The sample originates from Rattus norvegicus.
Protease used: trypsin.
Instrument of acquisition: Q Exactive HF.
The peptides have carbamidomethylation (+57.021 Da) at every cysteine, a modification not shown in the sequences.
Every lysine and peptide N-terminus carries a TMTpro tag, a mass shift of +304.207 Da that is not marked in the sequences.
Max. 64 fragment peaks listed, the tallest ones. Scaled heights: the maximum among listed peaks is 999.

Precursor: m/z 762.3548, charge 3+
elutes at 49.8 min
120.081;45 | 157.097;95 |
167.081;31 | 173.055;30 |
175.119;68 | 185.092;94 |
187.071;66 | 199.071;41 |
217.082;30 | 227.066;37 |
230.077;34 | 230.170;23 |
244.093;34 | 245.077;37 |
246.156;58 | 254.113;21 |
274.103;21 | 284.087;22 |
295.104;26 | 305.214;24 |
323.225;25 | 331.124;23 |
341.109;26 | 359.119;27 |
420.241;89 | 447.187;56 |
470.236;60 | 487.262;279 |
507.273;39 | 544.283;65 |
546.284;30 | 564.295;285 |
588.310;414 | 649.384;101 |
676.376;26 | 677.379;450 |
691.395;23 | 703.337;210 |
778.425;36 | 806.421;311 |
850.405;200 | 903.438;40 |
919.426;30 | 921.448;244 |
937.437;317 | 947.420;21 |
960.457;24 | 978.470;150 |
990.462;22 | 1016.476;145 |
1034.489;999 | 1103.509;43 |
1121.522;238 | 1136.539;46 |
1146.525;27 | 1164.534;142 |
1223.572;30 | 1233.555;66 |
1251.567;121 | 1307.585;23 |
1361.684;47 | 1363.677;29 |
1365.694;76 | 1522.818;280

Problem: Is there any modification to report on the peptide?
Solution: Negative.

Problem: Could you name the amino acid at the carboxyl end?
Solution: Arginine, symbol R.

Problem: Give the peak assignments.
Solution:
- y9, 1034.489
- b4, 677.379
- y5, 588.310
- y8, 937.437
- b5, 806.421
- b3, 564.295
- y4, 487.262
- b6, 921.448
- y10, 1121.522
- y6, 703.337
- y7, 850.405
- b7, 978.470
- y9-H2O, 1016.476
- b9, 1164.534
- b10, 1251.567
- a4, 649.384
- internal-SP-CO, 157.097
- internal-SP, 185.092
- b1, 420.241
- y1, 175.119
- internal-GE, 187.071
- b10-H2O, 1233.555
- y4-NH3, 470.236
- internal-PSFD, 447.187
- a9, 1136.539
- imm. F, 120.081
- y10-H2O, 1103.509
- internal-ES-H2O, 199.071
- b6-H2O, 903.438
- b2, 507.273
- internal-ED, 245.077
- internal-ED-H2O, 227.066
- a5, 778.425
- internal-GGE, 244.093
- internal-DGG, 230.077
- internal-SP-H2O, 167.081
- internal-ES, 217.082
- internal-DG, 173.055
- a10, 1223.572
- y8-H2O, 919.426
- b3-H2O, 546.284
- internal-EDGG, 359.119
- b9-H2O, 1146.525
- b7-H2O, 960.457
- whole tag, 305.214
- y12, 1307.585
- internal-GGES, 331.124
- internal-GES, 274.103

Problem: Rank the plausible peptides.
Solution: {"DSGLEDGGESPSFDTPSQR": "confident"}

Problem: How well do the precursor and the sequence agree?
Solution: Since the calculated m/z is 762.3545, the error works out to +0.4 ppm.

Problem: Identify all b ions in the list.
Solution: b1, b2, b3, b4, b5, b6, b7, b9 and b10.

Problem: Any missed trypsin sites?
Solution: No.